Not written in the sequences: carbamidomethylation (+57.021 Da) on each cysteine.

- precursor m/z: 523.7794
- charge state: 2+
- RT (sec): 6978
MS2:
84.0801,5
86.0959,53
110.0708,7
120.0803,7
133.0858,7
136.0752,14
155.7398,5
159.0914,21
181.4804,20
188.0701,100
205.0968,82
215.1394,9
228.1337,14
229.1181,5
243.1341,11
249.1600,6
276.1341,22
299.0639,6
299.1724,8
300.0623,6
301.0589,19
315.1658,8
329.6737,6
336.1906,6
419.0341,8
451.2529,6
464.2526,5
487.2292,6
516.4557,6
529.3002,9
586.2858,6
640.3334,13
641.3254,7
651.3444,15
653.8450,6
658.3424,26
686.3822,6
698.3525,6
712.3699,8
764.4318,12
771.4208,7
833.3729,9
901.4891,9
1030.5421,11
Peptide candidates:
  IETSINLAW | 98%
Mods: none | Calculated mass: 1045.5444 Da | Matched intensity: 44% | Backbone bonds with an ion: 4 of 8 | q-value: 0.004 | Organism: Homo sapiens | Neutral mass: 1045.544 Da | Order not fixed by the main ion series: I1-E2, T3-N6
Assigned peaks:
mz,ion
205.0968,y1
276.1341,y2
243.1341,b2
658.3424,b6
771.4208,b7
640.3334,b6-H2O
215.1394,a2
228.1337,IN internal
299.1724,NLA internal
315.1658,SIN internal
86.0959,imm(L/I)
159.0914,imm(W)

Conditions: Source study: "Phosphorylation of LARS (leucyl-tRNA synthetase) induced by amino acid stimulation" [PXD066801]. Sample origin: Homo sapiens. The sample: strain: HEK293T; material: cells; genotype: overexpression of FLAG-tagged LARS; extract: anti-FLAG affinity purification, in-gel digest of LARS band. Cleaved with trypsin. Acquired on Orbitrap Eclipse.